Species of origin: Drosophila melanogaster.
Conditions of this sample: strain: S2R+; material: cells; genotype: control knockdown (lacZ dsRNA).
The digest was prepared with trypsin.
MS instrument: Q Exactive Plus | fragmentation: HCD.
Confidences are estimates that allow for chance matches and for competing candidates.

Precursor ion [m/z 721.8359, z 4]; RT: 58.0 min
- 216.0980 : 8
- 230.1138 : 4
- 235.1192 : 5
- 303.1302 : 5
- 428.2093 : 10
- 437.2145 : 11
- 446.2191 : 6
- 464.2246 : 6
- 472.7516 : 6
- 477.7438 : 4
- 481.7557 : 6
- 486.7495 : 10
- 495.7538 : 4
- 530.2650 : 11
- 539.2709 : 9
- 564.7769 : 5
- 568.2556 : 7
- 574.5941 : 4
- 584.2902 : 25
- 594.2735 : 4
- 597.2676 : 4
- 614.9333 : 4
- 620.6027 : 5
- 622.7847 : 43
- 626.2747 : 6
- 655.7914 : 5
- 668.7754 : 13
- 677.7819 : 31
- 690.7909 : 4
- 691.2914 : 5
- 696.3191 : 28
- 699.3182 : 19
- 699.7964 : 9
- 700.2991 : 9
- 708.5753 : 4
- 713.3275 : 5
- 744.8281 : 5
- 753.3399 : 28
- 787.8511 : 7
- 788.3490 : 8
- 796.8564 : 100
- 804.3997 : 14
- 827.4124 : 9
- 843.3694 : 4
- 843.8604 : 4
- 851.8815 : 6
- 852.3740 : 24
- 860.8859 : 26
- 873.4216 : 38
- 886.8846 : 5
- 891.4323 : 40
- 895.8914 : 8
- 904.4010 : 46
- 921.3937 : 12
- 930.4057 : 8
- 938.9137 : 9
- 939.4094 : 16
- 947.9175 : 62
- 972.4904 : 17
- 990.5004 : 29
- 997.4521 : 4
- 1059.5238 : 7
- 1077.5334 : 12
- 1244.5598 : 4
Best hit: GATPHPATASVSSQSNFGSSADKN[+0.9840]GGSAHR
Confidence: confident, 99%
Close rivals: -
Modifications: deamidation on N24; Chemical formula: C117H182N40O46; Precursor mass error: +0.5 ppm; Bonds covered: 15 of 29; Order not fixed by the main ion series: G1-T3, P4-H5, P6-A9, S19-D22, G25-R30
Matched peaks:
796.8564	y16++
947.9175	y19++
904.4010	y18++
622.7847	y13++
891.4323	b10+
873.4216	b10-H2O+
990.5004	b11+
696.3191	y14++
753.3399	y15++
860.8859	y17++
584.2902	y6+
852.3740	y17-NH3++
699.3182	y7+
972.4904	b11-H2O+
939.4094	y19-NH3++
804.3997	b9+
1077.5334	b12+
437.2145	b10-H2O++
530.2650	b12-H2O++
486.7495	b11-H2O++
938.9137	y19-H2O++
827.4124	y8+
539.2709	b12++
895.8914	y18-NH3++
788.3490	y16-NH3++
216.0980	int SQ
787.8511	y16-H2O++
1059.5238	b12-H2O+
851.8815	y17-H2O++
464.2246	b5+
446.2191	b10++
303.1302	int SSQ
235.1192	int PH
744.8281	y15-NH3++
495.7538	b11++
997.4521	y20++
1244.5598	y13+
594.2735	y12++
230.1138	b3+